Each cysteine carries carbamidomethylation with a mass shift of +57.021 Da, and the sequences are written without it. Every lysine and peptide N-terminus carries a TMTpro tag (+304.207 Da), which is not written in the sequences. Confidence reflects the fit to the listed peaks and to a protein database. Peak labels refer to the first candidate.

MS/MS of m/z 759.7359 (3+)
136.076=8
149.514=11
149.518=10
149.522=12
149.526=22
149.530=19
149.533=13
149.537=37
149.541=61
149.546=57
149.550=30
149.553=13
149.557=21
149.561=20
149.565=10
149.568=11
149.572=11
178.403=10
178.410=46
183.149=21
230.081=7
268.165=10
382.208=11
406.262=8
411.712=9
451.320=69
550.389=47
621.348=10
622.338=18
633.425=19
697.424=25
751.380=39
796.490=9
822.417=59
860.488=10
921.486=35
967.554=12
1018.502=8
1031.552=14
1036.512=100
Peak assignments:
  451.320 y1 +K
  550.389 y2 +V
  697.424 y3 +M[Oxidation]
  860.488 y4 +Y
  1031.552 y6 +GN
  621.348 y8(2+) +PL
  406.262 b1 +T
  622.338 b3 +SE
  751.380 b4 +E
  822.417 b5 +A
  921.486 b6 +V
  1036.512 b7 +D
  633.425 y3-64
  796.490 y4-64
  967.554 y6-64
  1018.502 b7-18
  268.165 internal-PLG
  382.208 internal-PLGN
  136.076 imm Y
Best candidate: TSEEAVDPLGNYM[Oxidation]VK
Probability: 0.99
PTMs: oxidation on M13 | Elemental formula: C87[13C]14H163N19[15N]4O33S | Error: +0.1 ppm | Matched intensity: 53% | Bond coverage: 11 of 14 | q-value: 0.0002 | Organism: Homo sapiens | Neutral mass: 2276.186 Da | Residues whose order the peaks leave open: S2-E3, P8-L9, G10-N11

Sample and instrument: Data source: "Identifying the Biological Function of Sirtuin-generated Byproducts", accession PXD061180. Sample organism: Homo sapiens. Experimental condition: strain: HCT116; material: cell lysate; extract: soluble fraction after 48-58 °C heat gradient; multiplexed treatments: water control, O-acetyl-ADP-ribose, ADP-ribose, nicotinamide, NAD, AMP (1 mM each). The peptides come from proteins digested with trypsin. Precursors were fragmented using HCD; instrument: Orbitrap Fusion Lumos.